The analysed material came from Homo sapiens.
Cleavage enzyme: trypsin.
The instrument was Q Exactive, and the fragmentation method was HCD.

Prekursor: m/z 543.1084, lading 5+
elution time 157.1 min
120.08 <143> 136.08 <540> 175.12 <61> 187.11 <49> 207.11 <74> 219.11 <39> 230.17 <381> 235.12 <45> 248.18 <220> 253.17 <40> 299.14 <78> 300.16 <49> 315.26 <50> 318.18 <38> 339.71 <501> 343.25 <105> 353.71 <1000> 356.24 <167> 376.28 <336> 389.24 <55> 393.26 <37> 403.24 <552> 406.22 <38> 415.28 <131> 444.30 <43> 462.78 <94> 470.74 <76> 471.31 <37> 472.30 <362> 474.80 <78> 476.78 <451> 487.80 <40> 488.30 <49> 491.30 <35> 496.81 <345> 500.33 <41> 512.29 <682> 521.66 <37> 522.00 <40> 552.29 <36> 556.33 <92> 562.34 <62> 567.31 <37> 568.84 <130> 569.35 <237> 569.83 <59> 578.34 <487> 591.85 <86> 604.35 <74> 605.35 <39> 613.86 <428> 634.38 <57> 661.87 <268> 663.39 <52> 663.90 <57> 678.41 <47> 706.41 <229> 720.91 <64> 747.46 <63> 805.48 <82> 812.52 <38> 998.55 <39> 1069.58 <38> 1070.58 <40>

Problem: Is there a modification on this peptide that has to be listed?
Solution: Yes, the peptide has a TMT 6/10/11-plex tag on the N-terminus, oxidation on M16 and a TMT 6/10/11-plex tag on K19.

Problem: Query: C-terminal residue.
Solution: K = lysine.

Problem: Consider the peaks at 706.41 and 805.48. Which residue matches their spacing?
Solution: A gap of 99.07 fits valine (V), residue mass 99.07.

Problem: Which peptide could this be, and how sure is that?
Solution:
#1 [TMT6plex]-LEPHVFALADVAYYTM[Oxidation]LRK[TMT6plex], probability 0.90

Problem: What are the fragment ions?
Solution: 120.08 Imm-F, 136.08 Imm-Y, 219.11 int(FA), 230.17 intact tag, 235.12 int(PH), 300.16 int(LAD), 315.26 a1, 318.18 int(VFA), 343.25 b1, 353.71 b4++, 376.28 y1, 403.24 b5++, 444.30 a2, 472.30 b2, 476.78 b6++, 512.29 b7++, 552.29 int(PHVFA), 568.84 b8++, 569.35 b3, 604.35 b9++, 661.87 b10++, 678.41 a4, 706.41 b4, 805.48 b5

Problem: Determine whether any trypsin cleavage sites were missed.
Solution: 1, after R18.

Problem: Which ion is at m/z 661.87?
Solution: The ion observed at m/z 661.87 is b10++. It represents the first 10 residues (LEPHVFALAD), charge 2+.

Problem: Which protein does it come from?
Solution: Unconventional myosin-IXb (MYO9B, Q13459), residues 211 to 229.